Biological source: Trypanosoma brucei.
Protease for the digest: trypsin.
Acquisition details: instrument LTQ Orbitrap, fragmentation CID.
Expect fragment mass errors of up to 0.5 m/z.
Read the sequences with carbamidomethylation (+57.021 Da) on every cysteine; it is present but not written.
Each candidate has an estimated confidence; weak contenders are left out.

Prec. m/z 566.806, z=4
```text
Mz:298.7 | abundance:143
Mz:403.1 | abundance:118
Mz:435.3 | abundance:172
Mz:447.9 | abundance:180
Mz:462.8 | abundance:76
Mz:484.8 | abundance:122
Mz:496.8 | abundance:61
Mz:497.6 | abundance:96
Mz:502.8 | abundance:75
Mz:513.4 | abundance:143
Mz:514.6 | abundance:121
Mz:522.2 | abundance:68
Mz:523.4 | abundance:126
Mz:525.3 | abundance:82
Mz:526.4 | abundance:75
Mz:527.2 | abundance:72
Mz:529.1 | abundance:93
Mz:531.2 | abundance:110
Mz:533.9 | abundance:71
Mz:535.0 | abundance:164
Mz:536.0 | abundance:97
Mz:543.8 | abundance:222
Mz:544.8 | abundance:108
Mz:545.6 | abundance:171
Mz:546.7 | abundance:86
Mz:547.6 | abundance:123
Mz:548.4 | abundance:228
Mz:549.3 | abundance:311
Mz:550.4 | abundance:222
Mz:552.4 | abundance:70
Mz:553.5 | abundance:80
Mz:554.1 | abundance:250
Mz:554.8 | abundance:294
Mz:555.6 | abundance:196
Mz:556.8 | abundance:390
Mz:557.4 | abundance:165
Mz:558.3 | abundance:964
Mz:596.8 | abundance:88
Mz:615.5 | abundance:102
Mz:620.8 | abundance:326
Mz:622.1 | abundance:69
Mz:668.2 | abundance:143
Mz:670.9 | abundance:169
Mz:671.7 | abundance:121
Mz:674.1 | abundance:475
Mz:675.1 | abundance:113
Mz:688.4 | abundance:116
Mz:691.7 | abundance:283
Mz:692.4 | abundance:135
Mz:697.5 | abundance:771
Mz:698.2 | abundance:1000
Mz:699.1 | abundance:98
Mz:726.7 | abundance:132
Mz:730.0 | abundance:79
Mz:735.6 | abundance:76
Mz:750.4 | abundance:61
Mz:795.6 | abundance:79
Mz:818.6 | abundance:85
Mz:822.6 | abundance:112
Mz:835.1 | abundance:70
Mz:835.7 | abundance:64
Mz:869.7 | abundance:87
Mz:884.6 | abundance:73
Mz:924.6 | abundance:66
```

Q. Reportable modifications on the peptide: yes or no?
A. None.

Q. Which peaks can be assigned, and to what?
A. {"822.6": "y(7)", "620.8": "y(11)^2", "670.9": "y(12)^2 +T", "735.6": "y(13)^2 +E", "674.1": "y(19)^3", "795.6": "b(9)", "462.8": "b(10)^2 +E", "513.4": "b(11)^2 +T", "835.1": "b(17)^2", "884.6": "b(18)^2 +V", "697.5": "y(20)^3 or b(21)^3"}

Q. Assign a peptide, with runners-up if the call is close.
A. SSAGRPPAAETTSTKPEVPKPR
Posterior probability: 99%
Close rivals: nothing close

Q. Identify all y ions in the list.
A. y7, y11, y12, y13 and y19.

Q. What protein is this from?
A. ATP-dependent RNA helicase, putative (Tb04.1D20.850, Q57XZ3), residues 85 to 106.

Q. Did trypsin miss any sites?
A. The peptide contains none.